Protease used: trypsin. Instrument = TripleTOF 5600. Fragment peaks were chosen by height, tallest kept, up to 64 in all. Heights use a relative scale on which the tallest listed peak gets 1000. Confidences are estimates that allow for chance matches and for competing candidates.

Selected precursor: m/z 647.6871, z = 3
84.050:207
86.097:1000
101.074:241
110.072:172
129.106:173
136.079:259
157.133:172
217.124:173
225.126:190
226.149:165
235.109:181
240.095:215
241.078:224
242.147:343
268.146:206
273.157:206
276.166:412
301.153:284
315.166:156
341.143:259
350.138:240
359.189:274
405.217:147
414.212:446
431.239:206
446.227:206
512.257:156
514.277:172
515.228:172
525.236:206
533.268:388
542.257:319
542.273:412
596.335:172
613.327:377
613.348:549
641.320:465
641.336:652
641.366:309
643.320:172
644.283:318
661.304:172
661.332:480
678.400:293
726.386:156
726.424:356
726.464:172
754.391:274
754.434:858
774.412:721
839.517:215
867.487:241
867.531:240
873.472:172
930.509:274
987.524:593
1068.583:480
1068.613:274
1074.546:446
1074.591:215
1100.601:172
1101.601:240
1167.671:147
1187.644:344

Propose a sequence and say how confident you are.
RQEQVLLSGGVIQQETR
Confidence: 99%

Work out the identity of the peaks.
276.166 (y2); 405.217 (y3); 533.268 (y4); 661.332 (y5); 774.412 (y6); 873.472 (y7); 930.509 (y8); 987.524 (y9); 1074.546 (y10); 1187.644 (y11); 414.212 (b3); 542.273 (b4); 641.336 (b5); 754.434 (b6); 867.487 (b7); 1068.583 (b10); 1167.671 (b11); 643.320 (y5-18); 268.146 (b2-17); 525.236 (b4-17); 514.277 (a4); 613.348 (a5); 726.424 (a6); 839.517 (a7); 301.153 (int. SGGV); 315.166 (int. LSGG); 86.097 (Imm-L/I)